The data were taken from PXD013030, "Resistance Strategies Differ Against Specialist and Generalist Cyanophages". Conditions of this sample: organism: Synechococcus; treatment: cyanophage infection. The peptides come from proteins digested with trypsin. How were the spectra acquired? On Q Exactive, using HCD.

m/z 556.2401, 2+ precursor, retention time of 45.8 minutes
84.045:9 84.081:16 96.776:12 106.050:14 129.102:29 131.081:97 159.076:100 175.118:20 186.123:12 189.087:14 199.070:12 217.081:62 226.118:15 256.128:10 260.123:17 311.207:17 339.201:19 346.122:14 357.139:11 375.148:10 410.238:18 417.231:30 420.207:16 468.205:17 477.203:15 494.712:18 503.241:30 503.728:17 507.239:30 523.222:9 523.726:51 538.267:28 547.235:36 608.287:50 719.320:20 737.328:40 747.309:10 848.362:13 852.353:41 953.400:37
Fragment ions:
* 106.050 = y1 +S
* 420.207 = y3 +K[Carbamidomethyl]E
* 507.239 = y4 +S
* 608.287 = y5 +T
* 737.328 = y6 +E
* 852.353 = y7 +D
* 953.400 = y8 +T
* 477.203 = y8^2
* 159.076 = b2 +SA
* 260.123 = b3 +T
* 375.148 = b4 +D
* 217.081 = y2-H2O
* 719.320 = y6-H2O
* 468.205 = y8-H2O^2
* 357.139 = b4-H2O
* 494.712 = b9-H2O^2
* 131.081 = a2
* 547.235 = p-H2O^2
* 189.087 = internal TS
* 346.122 = internal TDE
* 503.241 = internal ETSK[Carbamidomethyl]
* 84.045 = immonium E-H2O
Assignment: SATDETSK[Carbamidomethyl]ES (0.75) / none of these (0.25)